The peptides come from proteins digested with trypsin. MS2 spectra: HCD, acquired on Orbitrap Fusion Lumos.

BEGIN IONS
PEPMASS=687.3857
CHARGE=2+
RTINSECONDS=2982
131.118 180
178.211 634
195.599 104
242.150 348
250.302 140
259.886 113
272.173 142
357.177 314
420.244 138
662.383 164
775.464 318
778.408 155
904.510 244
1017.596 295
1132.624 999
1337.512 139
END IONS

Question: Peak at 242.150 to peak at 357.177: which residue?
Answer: The two peaks differ by 115.027; this matches aspartate (D), residue mass 115.027.

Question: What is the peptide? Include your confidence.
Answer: LQDLELK[+114.0429]TATK
Confidence: firm
Other contenders: nothing close

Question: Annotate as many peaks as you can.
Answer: 242.150 (b2); 357.177 (b3); 420.244 (y4); 662.383 (y5); 775.464 (y6); 904.510 (y7); 1017.596 (y8); 1132.624 (y9)

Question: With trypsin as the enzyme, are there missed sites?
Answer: None.

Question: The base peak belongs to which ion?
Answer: Assignment for m/z 1132.624: y9, i.e. the last 9 residues (DLELKTATK), charge 1+.

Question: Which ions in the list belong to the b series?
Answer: b2 and b3.